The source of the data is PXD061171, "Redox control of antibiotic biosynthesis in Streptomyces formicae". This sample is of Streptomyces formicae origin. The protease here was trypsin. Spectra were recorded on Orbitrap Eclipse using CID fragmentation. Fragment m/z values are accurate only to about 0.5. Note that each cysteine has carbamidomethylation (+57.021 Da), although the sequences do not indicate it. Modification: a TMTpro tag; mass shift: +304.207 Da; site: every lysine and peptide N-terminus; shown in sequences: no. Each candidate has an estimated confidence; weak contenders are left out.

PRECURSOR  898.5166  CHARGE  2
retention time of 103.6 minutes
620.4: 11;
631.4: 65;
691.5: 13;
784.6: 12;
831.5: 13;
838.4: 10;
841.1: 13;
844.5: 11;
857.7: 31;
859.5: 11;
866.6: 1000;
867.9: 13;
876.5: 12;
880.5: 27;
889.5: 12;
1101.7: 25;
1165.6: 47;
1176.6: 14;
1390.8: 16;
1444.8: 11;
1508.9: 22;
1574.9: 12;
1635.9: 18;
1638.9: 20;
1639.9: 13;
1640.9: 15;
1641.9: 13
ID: TTLAM(ox)VLDTLEIR
Assignment confidence: 0.90
Modifications: oxidation on M5 | Calculated mass: 1795.0086 Da | Error: +5.6 ppm | Matched intensity: 11% | Organism: Streptomyces formicae
Annotated peaks:
mz,ion
620.4,b3+
631.4,y5+
691.5,b4+
1165.6,b8+
1508.9,b11+